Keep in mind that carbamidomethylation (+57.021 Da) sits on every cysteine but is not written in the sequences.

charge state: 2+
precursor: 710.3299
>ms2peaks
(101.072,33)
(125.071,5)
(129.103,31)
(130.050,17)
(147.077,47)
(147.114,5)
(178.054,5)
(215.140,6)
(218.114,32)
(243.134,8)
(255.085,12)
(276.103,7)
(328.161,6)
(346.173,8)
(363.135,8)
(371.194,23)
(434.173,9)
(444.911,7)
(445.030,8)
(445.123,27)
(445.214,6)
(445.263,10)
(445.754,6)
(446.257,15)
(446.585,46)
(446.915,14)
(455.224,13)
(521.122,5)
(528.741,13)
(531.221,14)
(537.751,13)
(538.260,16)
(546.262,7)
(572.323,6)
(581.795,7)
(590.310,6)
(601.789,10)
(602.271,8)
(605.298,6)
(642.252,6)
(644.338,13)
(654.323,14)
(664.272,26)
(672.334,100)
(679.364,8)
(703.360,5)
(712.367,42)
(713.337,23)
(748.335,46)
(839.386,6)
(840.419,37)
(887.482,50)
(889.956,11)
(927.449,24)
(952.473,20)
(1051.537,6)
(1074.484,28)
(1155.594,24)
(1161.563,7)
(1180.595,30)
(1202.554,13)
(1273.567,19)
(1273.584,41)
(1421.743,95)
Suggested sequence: ELRDSAPASM[Oxidation]QAQ - 98%
Formula: C56H94N18O23S | Precursor mass error: -0.5 ppm | Matched intensity: 45% | Bond coverage: 7 of 12 | From protein: Large ribosomal subunit protein mL43 (Mrpl43, Q5RL20) | Protein positions: 147-159 | Taxon: Mus musculus
Labelled peaks: y1 = 147.077, y2 = 218.114, y3 = 346.173, y7 = 748.335, b2 = 243.134, b6 = 672.334, b8 = 840.419, b9 = 927.449, b10 = 1074.484, b10 2+ = 537.751, b11 = 1202.554, b11 2+ = 601.789, b12 = 1273.584, y1-NH3 = 130.050, b6-H2O = 654.323, b6-NH3 2+ = 328.161, b9-H2O 2+ = 455.224, b10-H2O 2+ = 528.741, a2 = 215.140, a6 = 644.338, internal-SM[Oxidation]Q = 363.135, internal-ASM[Oxidation]Q = 434.173, internal-PASM[Oxidation]Q = 531.221, imm Q = 101.072

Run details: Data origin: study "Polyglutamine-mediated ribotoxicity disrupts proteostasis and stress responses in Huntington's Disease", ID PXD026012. The study's record names Homo sapiens and Mus musculus. Peptides were generated by digestion with trypsin. Multiply charged fragments may be listed at their singly charged m/z, since the data were charge-deconvoluted.